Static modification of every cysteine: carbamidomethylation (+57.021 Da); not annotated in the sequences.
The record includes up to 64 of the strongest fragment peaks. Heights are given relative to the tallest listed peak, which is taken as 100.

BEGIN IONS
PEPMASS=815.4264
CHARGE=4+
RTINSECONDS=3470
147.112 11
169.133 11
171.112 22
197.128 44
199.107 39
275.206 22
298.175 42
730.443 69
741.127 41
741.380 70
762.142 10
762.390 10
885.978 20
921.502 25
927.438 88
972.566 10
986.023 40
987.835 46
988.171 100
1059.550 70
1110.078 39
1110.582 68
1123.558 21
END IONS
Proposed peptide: VPTPTGSATDLTFEAPRETSVEEINEIVKK
P(correct): 90%
Mods: none
Molecular formula: C142H232N36O51
Precursor mass error: +3.0 ppm
Precursor neutral mass: 3257.676 Da
Order taken from the database: V1-P2, P4-D10, P16-E22, E23-I24, N25-V28
Marked peaks: 988.171 is y27+++ 13C; 927.438 is b10; 741.380 is y27++++ 13C; 1059.550 is y18++; 730.443 is y6; 1110.582 is y19++ 13C; 987.835 is y27+++; 197.128 is b2; 298.175 is b3; 741.127 is y27++++; 986.023 is y17++; 199.107 is PT internal; 1110.078 is y19++; 921.502 is y16++; 171.112 is PT-CO internal; 275.206 is y2; 1123.558 is b12-H2O; 885.978 is y15++; 147.112 is y1; 169.133 is a2; 972.566 is y8

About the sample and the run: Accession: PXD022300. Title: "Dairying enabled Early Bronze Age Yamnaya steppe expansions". The sample: organism: Homo sapiens; material: dental calculus (ancient). Digestion of the proteins employed trypsin. MS instrument: Q Exactive HF.